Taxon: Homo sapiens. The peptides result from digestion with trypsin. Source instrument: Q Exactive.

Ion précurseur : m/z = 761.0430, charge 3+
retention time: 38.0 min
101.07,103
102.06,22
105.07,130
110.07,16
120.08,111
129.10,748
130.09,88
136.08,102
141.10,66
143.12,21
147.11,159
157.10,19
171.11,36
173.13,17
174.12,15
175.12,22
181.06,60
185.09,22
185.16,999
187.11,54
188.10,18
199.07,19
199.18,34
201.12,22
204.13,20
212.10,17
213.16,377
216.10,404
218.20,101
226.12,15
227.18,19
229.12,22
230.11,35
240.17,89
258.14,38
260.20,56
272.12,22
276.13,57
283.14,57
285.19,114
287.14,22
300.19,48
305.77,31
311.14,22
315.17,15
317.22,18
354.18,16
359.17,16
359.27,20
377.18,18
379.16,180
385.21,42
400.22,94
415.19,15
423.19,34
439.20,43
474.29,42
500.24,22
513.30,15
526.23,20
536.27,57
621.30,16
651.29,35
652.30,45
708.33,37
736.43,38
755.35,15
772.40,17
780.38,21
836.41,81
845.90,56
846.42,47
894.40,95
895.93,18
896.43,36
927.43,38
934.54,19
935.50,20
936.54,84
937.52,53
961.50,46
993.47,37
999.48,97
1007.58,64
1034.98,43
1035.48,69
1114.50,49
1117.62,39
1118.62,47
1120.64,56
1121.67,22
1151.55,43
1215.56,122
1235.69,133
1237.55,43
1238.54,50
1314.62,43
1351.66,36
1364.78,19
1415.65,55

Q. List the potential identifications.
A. LVSQYFQTVTDYGKDLM(ox)EK [99%]

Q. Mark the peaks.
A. 147.11 is y1, 423.19 is y3, 212.10 is y3^2+, 536.27 is y4, 651.29 is y5, 836.41 is y7, 999.48 is y8, 500.24 is y8^2+, 1114.50 is y9, 1215.56 is y10, 1314.62 is y11, 1415.65 is y12, 708.33 is y12^2+, 845.90 is y14^2+, 927.43 is y15^2+, 1034.98 is y17^2+, 213.16 is b2, 300.19 is b3, 129.10 is y1-H2O, 130.09 is y1-NH3, 258.14 is y2-H2O, 1151.55 is y10-CH4SO, 185.16 is a2, 755.35 is precursor-NH3^3+, 315.17 is int(VSQ), 377.18 is int(FQT), 379.16 is int(SQY), 439.20 is int(QYF), 526.23 is int(SQYF), 101.07 is imm(Q), 102.06 is imm(E), 120.08 is imm(F), 136.08 is imm(Y), 1035.48 is y17^2+ 13C

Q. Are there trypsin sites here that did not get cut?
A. n = 1; after K14.

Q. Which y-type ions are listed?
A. y1, y3, y4, y5, y7, y8, y9, y10, y11, y12, y14, y15 and y17.

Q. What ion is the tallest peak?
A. m/z 185.16 corresponds to a2, i.e. the first 2 residues (LV), charge 1+, minus CO.

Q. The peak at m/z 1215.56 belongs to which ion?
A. m/z 1215.56: y10, the last 10 residues (TDYGKDLMEK), charge 1+.